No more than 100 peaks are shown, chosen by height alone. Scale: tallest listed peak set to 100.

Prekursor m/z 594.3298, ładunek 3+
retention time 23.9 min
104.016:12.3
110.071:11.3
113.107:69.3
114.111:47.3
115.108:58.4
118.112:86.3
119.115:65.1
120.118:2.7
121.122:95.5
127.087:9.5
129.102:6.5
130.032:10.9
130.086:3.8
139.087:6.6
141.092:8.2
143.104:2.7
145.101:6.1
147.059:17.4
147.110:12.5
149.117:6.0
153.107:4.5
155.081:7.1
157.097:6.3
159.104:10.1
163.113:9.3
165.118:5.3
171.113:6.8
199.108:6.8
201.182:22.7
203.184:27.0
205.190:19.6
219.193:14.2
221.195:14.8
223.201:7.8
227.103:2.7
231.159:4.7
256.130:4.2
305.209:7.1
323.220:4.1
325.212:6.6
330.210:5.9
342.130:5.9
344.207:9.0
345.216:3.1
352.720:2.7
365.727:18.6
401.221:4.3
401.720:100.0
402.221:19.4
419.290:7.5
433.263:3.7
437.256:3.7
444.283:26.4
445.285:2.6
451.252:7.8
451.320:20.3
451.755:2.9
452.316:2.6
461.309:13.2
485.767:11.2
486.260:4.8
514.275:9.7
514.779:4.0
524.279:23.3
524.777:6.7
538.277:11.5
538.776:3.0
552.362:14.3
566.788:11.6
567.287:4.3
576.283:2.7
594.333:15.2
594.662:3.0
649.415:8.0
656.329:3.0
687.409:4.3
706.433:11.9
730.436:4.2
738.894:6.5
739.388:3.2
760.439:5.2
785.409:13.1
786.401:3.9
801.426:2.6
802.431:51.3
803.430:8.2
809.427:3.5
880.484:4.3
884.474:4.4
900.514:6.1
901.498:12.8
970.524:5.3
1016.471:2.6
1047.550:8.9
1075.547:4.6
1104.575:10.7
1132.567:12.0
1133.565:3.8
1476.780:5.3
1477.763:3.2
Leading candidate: (+304.21)-RPEDVC(+71.04)GPTK(+304.21)
Confidence: high, 90%
PTMs: an iTRAQ 8-plex tag on the N-terminus, propionamide on C6 and an iTRAQ 8-plex tag on K10; Elemental formula: C62[13C]14H129N21[15N]2O23S; Calculated monoisotopic mass: 1779.9763 Da; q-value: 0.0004
Ion assignments:
451.32: y1 +K(+304.21)
552.36: y2 +T
649.42: y3 +P
325.21: y3++
706.43: y4 +G
880.48: y5 +C(+71.04)
461.31: b1 +(+304.21)-R
231.16: b1++
687.41: b3 +PE
344.21: b3++
802.43: b4 +D
401.72: b4++
901.50: b5 +V
451.25: b5++
1075.55: b6 +C(+71.04)
538.28: b6++
1132.57: b7 +G
566.79: b7++
785.41: b4-NH3
884.47: b5-NH3
1047.55: a6
1104.58: a7
594.33: p+++
256.13: internal-GPT
342.13: internal-PED
305.21: whole tag
113.11: reporter
114.11: reporter
115.11: reporter
118.11: reporter
119.12: reporter
120.12: reporter
121.12: reporter
402.22: b4++ M+1
451.76: b5++ M+1
538.78: b6++ M+1
567.29: b7++ M+1
803.43: b4 M+1
1133.57: b7 M+1

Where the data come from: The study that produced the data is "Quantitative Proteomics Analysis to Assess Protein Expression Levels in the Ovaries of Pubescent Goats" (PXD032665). Sample origin: Capra hircus. Recorded for this sample: strain: Anhui white goat; material: ovary; itraq mix: prepubertal and pubertal ovaries. Digestion was done with trypsin. Analysis was carried out on Q Exactive HF.